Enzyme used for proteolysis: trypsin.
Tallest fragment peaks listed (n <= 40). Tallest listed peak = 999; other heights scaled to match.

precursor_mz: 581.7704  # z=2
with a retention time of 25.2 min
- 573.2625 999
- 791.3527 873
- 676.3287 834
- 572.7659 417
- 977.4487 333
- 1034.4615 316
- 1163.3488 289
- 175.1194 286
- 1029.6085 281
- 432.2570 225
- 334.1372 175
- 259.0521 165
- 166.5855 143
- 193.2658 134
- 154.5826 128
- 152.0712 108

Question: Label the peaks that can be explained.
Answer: 573.2625: prec-NH3^2+, 791.3527: y6, 676.3287: y5, 572.7659: prec-H2O^2+, 977.4487: y8, 1034.4615: y9, 175.1194: y1, 432.2570: y3

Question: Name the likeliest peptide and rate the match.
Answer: QGSVDDEKER - 99%

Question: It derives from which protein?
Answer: (thale cress) hypothetical protein (AT9943_LOCUS22411, A0A7G2FIW1), residues 647 to 656 (not unique: other genes encoding it, 2).

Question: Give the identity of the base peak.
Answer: The signal at m/z 573.2625 is annotated prec-NH3^2+: the whole peptide after loss of ammonia.

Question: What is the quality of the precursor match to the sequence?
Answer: By calculation the m/z is 581.7704, which means an error of 0.0 ppm.

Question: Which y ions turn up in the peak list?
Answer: y1, y3, y5, y6, y8 and y9.